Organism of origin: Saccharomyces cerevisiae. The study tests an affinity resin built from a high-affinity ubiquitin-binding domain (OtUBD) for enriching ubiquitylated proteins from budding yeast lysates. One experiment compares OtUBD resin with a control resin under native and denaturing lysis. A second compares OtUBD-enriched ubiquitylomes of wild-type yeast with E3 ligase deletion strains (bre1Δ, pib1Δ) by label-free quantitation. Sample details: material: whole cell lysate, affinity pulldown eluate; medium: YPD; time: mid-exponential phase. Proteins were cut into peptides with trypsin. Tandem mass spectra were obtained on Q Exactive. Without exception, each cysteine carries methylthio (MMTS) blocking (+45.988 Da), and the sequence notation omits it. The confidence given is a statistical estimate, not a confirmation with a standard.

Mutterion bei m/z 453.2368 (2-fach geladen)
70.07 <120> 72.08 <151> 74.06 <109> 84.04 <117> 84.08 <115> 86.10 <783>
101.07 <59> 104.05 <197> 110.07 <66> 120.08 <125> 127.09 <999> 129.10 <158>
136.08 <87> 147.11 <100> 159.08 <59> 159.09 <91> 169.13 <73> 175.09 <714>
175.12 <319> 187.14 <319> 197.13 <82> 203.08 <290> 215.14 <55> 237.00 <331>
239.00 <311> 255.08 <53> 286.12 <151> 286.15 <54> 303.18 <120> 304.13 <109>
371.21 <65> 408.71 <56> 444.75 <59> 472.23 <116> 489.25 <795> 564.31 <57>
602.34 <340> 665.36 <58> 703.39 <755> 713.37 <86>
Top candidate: AMTIWQR (0.99)
Elemental formula: C40H64N12O10S; Error: +0.2 ppm; Matched intensity: 65%; Bond coverage: 5 of 6; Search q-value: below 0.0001; Source protein: UPF0674 endoplasmic reticulum membrane protein YNR021W (YNR021W, P53723); Protein positions: 33-39; Observed mass: 904.459 Da
Identified fragments:
70.07 <120> [none] 72.08 <151> [none] 74.06 <109> [imm(T)] 84.04 <117> [imm(Q-NH3)] 84.08 <115> [none] 86.10 <783> [imm(L/I)]
101.07 <59> [imm(Q)] 104.05 <197> [imm(M)] 110.07 <66> [none] 120.08 <125> [none] 127.09 <999> [none] 129.10 <158> [none]
136.08 <87> [none] 147.11 <100> [none] 159.08 <59> [none] 159.09 <91> [imm(W)] 169.13 <73> [none] 175.09 <714> [a2]
175.12 <319> [y1] 187.14 <319> [int(TI-CO)] 197.13 <82> [int(TI-H2O)] 203.08 <290> [b2] 215.14 <55> [int(TI)] 237.00 <331> [none]
239.00 <311> [none] 255.08 <53> [none] 286.12 <151> [b3-H2O] 286.15 <54> [y2-NH3] 303.18 <120> [y2] 304.13 <109> [b3]
371.21 <65> [none] 408.71 <56> [y6-H2O^2] 444.75 <59> [none] 472.23 <116> [y3-NH3] 489.25 <795> [y3] 564.31 <57> [none]
602.34 <340> [y4] 665.36 <58> [none] 703.39 <755> [y5] 713.37 <86> [none]